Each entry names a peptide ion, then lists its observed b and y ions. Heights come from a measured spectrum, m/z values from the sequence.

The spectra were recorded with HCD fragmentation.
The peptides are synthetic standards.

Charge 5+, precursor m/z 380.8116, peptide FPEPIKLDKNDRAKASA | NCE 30
509.626(100.0) = y(14)+++
658.868(87.7) = y(12)++
594.820(67.4) = y(11)++
538.278(59.4) = y(10)++
480.765(50.4) = y(9)++
177.087(44.8) = y(2)
715.410(24.6) = y(13)++
439.581(22.2) = y(12)+++
416.717(18.8) = y(8)++
832.427(15.2) = y(8)
396.883(13.3) = y(11)+++
245.128(12.1) = b(2)
477.276(11.6) = y(13)+++
374.171(11.2) = b(3)
302.182(10.4) = y(6)++
603.357(9.3) = y(6)
718.384(7.0) = y(7)
359.696(6.9) = y(7)++
248.124(5.5) = y(3)
1075.549(5.1) = y(10)
960.522(4.6) = y(9)
447.256(4.5) = y(5)
552.641(4.3) = y(15)+++
376.219(4.2) = y(4)
1188.633(4.2) = y(11)
470.761(2.7) = b(8)++
359.188(2.2) = y(10)+++
413.247(1.9) = b(7)++
508.944(1.6) = b(13)+++
320.846(1.5) = y(9)+++

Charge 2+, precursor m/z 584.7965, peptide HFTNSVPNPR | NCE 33
884.458(100.0) = y(8)
285.135(78.1) = b(2)
1031.527(44.0) = y(9)
483.267(25.0) = y(4)
783.411(20.7) = y(7)
669.368(9.8) = y(6)
582.336(6.3) = y(5)
272.172(5.7) = y(2)
175.119(5.0) = y(1)
386.182(3.6) = b(3)
686.326(2.6) = b(6)
587.257(2.0) = b(5)
897.421(1.5) = b(8)
500.225(1.2) = b(4)
516.267(0.5) = y(9)++

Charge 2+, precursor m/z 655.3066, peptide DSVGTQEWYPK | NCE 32
244.166(100.0) = y(2)
1008.479(93.1) = y(8)
407.229(41.0) = y(3)
203.066(38.9) = b(2)
850.409(20.2) = y(6)
951.457(20.0) = y(7)
722.351(18.6) = y(5)
593.308(17.9) = y(4)
147.113(17.3) = y(1)
359.156(10.1) = b(4)
1107.547(8.1) = y(9)
302.135(4.8) = b(3)
717.305(2.8) = b(7)
476.232(2.5) = y(7)++
460.204(2.1) = b(5)
554.277(1.8) = y(9)++
425.708(1.6) = y(6)++
1066.448(1.6) = b(9)
903.384(1.3) = b(8)
588.262(0.9) = b(6)

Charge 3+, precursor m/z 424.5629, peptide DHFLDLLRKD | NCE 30
253.093(100.0) = b(2)
322.708(86.8) = y(5)++
531.325(67.2) = y(4)
628.273(58.1) = b(5)
400.162(52.2) = b(3)
759.436(48.3) = y(6)
418.241(35.1) = y(3)
510.298(33.5) = y(8)++
513.246(25.5) = b(4)
644.409(23.7) = y(5)
134.045(19.5) = y(1)
436.764(18.8) = y(7)++
380.222(17.9) = y(6)++
266.166(6.1) = y(4)++